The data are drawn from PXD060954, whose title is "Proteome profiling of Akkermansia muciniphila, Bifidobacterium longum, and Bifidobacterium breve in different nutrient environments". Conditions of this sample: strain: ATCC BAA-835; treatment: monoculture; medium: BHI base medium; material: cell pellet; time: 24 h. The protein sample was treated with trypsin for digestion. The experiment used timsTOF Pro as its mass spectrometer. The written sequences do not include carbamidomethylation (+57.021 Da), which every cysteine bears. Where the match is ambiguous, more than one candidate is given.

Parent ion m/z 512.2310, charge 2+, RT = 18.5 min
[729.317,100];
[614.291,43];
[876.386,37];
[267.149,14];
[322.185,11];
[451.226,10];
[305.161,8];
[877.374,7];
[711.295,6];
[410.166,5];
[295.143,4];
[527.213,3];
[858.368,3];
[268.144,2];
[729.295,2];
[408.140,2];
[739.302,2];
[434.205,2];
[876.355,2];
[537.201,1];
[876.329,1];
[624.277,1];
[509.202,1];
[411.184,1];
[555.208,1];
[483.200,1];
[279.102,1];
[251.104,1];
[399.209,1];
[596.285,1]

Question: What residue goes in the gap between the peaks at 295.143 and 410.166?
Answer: Delta = 115.023; match: aspartate (D) (residue mass 115.027).

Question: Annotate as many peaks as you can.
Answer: 322.19 [y2 +FR] | 451.23 [y3 +E] | 614.29 [y4 +Y] | 729.32 [y5 +D] | 876.39 [y6 +F] | 295.14 [b2 +FF] | 410.17 [b3 +D] | 305.16 [y2-NH3] | 434.21 [y3-NH3] | 596.29 [y4-H2O] | 858.37 [y6-H2O] | 267.15 [a2] | 408.14 [int(DYE)] | 555.21 [int(FDYE)]

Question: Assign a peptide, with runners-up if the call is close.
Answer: FFDYEFR, near certain

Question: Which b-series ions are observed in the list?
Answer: b2 and b3.

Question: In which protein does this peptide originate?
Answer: 6-phosphofructokinase (Amuc_0210, B2UMA5), residues 76 to 82.

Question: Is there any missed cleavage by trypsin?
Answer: Missed cleavages: none.

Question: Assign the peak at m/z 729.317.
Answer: The ion at m/z 729.317 is y5, corresponding to the last 5 residues (DYEFR), charge 1+.